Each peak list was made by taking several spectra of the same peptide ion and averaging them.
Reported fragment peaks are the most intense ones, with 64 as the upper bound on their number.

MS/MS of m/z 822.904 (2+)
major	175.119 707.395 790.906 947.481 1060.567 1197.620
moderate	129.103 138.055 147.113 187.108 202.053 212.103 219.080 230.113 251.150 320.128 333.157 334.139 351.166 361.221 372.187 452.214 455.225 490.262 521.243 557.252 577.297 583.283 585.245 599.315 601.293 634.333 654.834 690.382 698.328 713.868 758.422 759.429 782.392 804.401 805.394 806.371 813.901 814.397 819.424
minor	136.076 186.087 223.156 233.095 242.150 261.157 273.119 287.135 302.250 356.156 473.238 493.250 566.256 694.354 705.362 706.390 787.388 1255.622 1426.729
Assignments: 790.906 = parent-CH4SO^2+, 947.481 = y8, 1060.567 = y9, 175.119 = y1, 1197.620 = y10, 230.113 = internal TQ, 599.315 = y10^2+, 577.297 = y5, 819.424 = y7, 690.382 = y6, 361.221 = y3, 713.868 = y12^2+, 219.080 = b2, 814.397 = parent-NH3^2+, 813.901 = parent-H2O^2+, 585.245 = b5, 490.262 = y4, 634.333 = b6-CH4SO, 521.243 = b5-CH4SO, 698.328 = b6, 251.150 = internal HL, 654.834 = y11-NH3^2+, 187.108 = internal SV, 212.103 = internal TQ-H2O, 557.252 = a5, 320.128 = b3, 1426.729 = y12, 473.238 = y4-NH3, 705.362 = y12-NH3^2+, 787.388 = y13^2+, 242.150 = internal LQ, 223.156 = internal HL-CO
Rank 1: AM[Oxidation]TQHLQEISESVR
Confidence: confident
Mods: oxidation on M2 | Chemical formula: C67H113N21O25S | Calculated monoisotopic mass: 1643.7937 Da | Cleavages seen: 12 of 13 | Source protein: HTH-type transcriptional repressor RspR (rspR, P0ACM2) | Location: 202-215 | Order taken from the database: S12-V13

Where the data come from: Taxonomy: Escherichia coli. Acquired with HCD fragmentation.